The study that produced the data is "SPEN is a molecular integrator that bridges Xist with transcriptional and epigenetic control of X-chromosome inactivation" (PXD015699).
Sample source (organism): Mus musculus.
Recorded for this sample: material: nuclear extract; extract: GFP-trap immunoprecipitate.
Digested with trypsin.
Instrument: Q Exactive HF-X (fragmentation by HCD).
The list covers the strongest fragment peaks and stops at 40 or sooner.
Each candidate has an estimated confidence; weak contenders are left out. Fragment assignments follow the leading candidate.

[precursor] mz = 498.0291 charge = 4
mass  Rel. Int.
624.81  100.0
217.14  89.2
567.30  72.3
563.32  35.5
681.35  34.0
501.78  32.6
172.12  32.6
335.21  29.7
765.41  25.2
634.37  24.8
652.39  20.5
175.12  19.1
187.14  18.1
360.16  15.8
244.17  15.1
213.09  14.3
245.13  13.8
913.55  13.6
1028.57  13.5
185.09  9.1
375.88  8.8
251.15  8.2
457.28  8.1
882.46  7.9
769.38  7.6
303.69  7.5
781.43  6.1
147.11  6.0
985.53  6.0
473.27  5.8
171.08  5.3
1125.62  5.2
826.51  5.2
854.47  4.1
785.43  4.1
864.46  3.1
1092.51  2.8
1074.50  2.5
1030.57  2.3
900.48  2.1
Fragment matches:
  147.11 y1
  244.17 y2
  826.51 y7
  913.55 y8
  457.28 y8 2+
  1028.57 y9
  1125.62 y10
  563.32 y10 2+
  375.88 y10 3+
  634.37 b6
  765.41 b7
Call: GVLHQVMVPDSEALRIPK
Conf.: 0.90
Runners-up: none found
Mods: none; Molecular formula: C88H149N25O25S; Error: -0.2 ppm; Matched intensity: 22%; Bond coverage: 8 of 17; Protein's organism: Mus musculus; Order taken from the database: G1-V6, E12-I16